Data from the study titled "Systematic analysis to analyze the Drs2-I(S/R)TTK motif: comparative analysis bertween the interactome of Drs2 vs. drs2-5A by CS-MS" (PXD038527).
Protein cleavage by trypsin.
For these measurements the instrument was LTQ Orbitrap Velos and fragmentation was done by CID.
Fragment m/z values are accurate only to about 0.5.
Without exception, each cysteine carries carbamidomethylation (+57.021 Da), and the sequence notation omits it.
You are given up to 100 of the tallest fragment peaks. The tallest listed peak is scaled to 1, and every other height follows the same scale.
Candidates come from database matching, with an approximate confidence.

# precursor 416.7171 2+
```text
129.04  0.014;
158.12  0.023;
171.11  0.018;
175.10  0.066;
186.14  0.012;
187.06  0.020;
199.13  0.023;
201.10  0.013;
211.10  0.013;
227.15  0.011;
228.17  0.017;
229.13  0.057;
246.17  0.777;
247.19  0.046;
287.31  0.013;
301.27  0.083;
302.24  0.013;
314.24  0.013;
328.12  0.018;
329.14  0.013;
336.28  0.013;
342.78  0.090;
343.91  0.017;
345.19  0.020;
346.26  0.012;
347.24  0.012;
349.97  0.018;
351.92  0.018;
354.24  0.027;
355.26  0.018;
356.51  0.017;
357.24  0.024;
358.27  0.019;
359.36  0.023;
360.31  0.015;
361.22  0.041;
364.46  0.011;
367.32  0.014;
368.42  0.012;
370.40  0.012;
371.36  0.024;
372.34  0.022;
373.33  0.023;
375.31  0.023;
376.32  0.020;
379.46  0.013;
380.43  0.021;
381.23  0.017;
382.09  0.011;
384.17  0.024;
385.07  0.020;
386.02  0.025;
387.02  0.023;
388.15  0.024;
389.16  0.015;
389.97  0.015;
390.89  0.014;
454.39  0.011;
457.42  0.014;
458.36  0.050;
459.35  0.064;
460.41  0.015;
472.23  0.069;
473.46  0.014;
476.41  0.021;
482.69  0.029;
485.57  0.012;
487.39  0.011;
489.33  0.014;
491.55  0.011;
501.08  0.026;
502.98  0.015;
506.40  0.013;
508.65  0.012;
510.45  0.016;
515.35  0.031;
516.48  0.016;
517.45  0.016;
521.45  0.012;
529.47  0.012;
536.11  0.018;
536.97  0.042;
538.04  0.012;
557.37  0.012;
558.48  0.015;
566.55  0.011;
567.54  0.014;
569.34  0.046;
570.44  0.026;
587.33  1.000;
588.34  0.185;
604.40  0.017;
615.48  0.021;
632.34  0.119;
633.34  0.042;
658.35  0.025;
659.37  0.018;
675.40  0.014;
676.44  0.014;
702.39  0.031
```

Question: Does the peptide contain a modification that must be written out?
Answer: None to report.

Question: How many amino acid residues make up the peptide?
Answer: The peptide is 7 residues long.

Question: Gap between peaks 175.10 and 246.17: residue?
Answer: With a residue mass of 71.04, alanine (A) matches the gap of 71.07.

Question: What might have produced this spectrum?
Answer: DRVSEAR (85%) / none of these (15%)

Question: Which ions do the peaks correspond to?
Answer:
| m/z | ion |
|---|---|
| 175.10 | y1 |
| 246.17 | y2 |
| 375.31 | y3 |
| 371.36 | b3 |
| 458.36 | b4 |
| 587.33 | b5 |
| 658.35 | b6 |
| 158.12 | y1-17 |
| 229.13 | y2-17 |
| 357.24 | y3-18 |
| 354.24 | b3-17 |
| 569.34 | b5-18 |
| 588.34 | b5 isotope |

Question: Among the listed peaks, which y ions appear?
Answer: y1, y2 and y3.

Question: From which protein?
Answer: BNI1-related protein 1 (BNR1, P40450), residues 23 to 29.

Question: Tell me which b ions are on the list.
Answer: b3, b4, b5 and b6.

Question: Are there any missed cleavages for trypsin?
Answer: Yes: after R2 (1 in all).